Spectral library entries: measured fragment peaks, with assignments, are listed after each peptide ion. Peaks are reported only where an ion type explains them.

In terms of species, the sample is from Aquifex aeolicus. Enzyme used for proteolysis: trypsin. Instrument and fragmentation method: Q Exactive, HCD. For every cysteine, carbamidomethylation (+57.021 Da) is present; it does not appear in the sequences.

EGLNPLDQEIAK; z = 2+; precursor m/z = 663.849
169.061 6.92 "b(2)-H2O"
183.149 4.23 "int(PL-CO)"
187.072 22.56 "b(2)"
200.139 3.99 "y(2)-H2O"
211.144 3.24 "int(PL)"
218.150 11.47 "y(2)"
228.134 14.48 "int(LN)"
258.108 4.95 "int(QE)"
282.146 8.28 "b(3)-H2O"
285.156 4.67 "int(GLN)"
300.156 8.49 "b(3)"
326.170 7.00 "int(PLD)"
331.233 3.56 "y(3)"
373.137 3.29 "int(DQE)"
396.187 7.58 "b(4)-H2O"
414.198 5.69 "b(4)"
454.229 4.58 "int(PLDQ)"
457.253 29.83 "y(8)^2"
460.276 4.48 "y(4)"
486.219 2.85 "int(LDQE)"
494.227 2.78 "b(5)-NH3"
505.761 2.97 "y(9)-NH3^2"
514.275 3.39 "y(9)^2"
571.310 3.64 "y(5)-NH3"
583.273 13.60 "int(PLDQE)"
588.334 10.93 "y(5)"
696.356 7.73 "int(PLDQEI)"
703.361 23.87 "y(6)"
816.447 11.99 "y(7)"
913.498 100.00 "y(8)"
1027.538 17.03 "y(9)"
Probability correct: 99%

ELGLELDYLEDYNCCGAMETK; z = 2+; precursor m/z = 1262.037
171.112 19.19 "int(LG)"
215.139 19.91 "a(2)"
225.123 25.98 "b(2)-H2O"
243.133 32.30 "b(2)"
248.160 29.32 "y(2)"
282.144 11.04 "b(3)-H2O"
300.155 79.69 "b(3)"
358.160 17.15 "int(ELD)"
359.194 17.92 "y(3)-H2O"
377.202 19.40 "y(3)"
385.244 23.25 "a(4)"
392.182 10.41 "int(LDY)"
395.228 45.53 "b(4)-H2O"
413.239 37.23 "b(4)"
508.243 35.86 "y(4)"
514.287 13.02 "a(5)"
521.224 16.44 "int(ELDY)"
524.271 56.30 "b(5)-H2O"
542.282 33.47 "b(5)"
579.279 12.43 "y(5)"
636.304 35.47 "y(6)"
655.368 12.31 "b(6)"
752.382 21.74 "b(7)-H2O"
770.392 18.23 "b(7)"
796.328 34.50 "y(7)"
915.446 14.10 "b(8)-H2O"
933.455 22.53 "b(8)"
956.361 36.45 "y(8)"
1046.541 8.92 "b(9)"
1070.404 51.81 "y(9)"
1233.465 52.54 "y(10)"
1348.495 70.56 "y(11)"
1459.530 14.65 "y(12)-H2O"
1477.537 100.00 "y(12)"
1590.622 74.27 "y(13)"
1753.682 50.49 "y(14)"
1868.714 58.40 "y(15)"
1981.802 39.77 "y(16)"
2110.840 19.90 "y(17)"
Probability correct: 99%

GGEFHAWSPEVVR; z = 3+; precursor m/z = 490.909
159.091 11.27 "immonium W"
175.119 26.10 "y(1)"
274.187 13.43 "y(2)"
291.175 5.07 "y(5)-H2O^2"
300.179 69.87 "y(5)^2"
326.171 6.85 "int(PEV)"
356.172 6.15 "int(FHA)"
373.256 41.63 "y(3)"
414.178 6.89 "int(EFH)"
484.288 7.93 "y(4)-H2O"
500.224 8.37 "a(5)"
502.298 51.76 "y(4)"
528.224 7.67 "b(5)"
571.264 5.14 "a(6)"
599.257 18.47 "b(6)"
599.349 100.00 "y(5)"
686.385 17.14 "y(6)"
785.335 8.24 "b(7)"
943.502 9.03 "y(8)"
Probability correct: 99%

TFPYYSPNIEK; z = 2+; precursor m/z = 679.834
200.140 2.02 "int(NI-CO)"
212.103 4.60 "int(PN)"
221.128 98.97 "a(2)"
228.134 4.36 "int(NI)"
233.128 82.96 "int(PY-CO)"
249.123 17.29 "b(2)"
258.145 5.85 "y(2)-H2O"
261.123 47.61 "int(PY)"
276.156 7.77 "y(2)"
299.139 3.95 "int(YY-CO)"
325.186 5.30 "int(PNI)"
327.135 2.47 "int(YY)"
389.240 4.29 "y(3)"
412.220 4.26 "int(SPNI)"
424.187 11.22 "int(PYY)"
454.227 6.33 "int(PNIE)"
462.197 1.98 "int(YSPN)"
503.284 2.17 "y(4)"
511.217 7.20 "int(PYYS)"
546.773 2.36 "y(9)-H2O^2"
555.777 61.67 "y(9)^2"
583.308 2.90 "y(5)-NH3"
600.335 45.78 "y(5)"
629.306 1.95 "y(10)^2"
669.357 2.77 "y(6)-H2O"
670.347 2.14 "y(6)-NH3"
687.368 41.24 "y(6)"
722.314 7.40 "int(PYYSPN)"
832.423 3.35 "y(7)-H2O"
850.430 100.00 "y(7)"
1013.493 52.39 "y(8)"
1092.539 2.86 "y(9)-H2O"
1110.546 64.99 "y(9)"
Probability correct: 99%

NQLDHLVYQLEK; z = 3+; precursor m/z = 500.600
226.083 23.36 "b(2)-NH3"
243.108 20.40 "b(2)"
258.145 26.55 "y(2)-H2O"
276.155 27.94 "y(2)"
340.684 16.92 "y(5)^2"
366.177 39.74 "int(LDH)"
389.239 41.76 "y(3)"
479.260 10.66 "int(LDHL)"
515.288 26.62 "y(8)^2"
517.298 24.67 "y(4)"
563.799 13.20 "y(9)-H2O^2"
572.803 42.26 "y(9)^2"
629.346 40.18 "y(10)^2"
680.360 100.00 "y(5)"
684.363 9.47 "y(11)-H2O^2"
684.857 24.53 "y(11)-NH3^2"
779.426 59.07 "y(6)"
892.508 39.46 "y(7)"
Probability correct: 99%